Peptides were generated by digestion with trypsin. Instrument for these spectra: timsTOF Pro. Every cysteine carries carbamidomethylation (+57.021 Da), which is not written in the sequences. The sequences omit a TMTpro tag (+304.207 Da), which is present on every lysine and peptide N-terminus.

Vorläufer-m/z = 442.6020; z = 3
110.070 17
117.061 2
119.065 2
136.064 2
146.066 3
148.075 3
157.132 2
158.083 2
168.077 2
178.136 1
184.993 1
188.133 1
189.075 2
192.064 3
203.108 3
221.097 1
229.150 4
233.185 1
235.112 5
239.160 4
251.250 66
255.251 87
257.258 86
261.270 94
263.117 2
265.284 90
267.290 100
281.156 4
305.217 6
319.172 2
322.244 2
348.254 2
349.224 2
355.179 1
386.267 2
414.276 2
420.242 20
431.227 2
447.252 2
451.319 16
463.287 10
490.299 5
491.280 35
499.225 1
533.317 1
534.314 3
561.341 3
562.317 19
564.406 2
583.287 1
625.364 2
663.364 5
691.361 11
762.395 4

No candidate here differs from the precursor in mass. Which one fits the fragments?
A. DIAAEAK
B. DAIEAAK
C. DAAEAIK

Answer C: DAAEAIK.

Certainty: 99%
What each peak is: 491.280: b2, 420.242: b1, 562.317: b3, 451.319: y1, 691.361: b4, 463.287: a2, 305.217: tag ion, 663.364: a4, 762.395: b5, 564.406: y2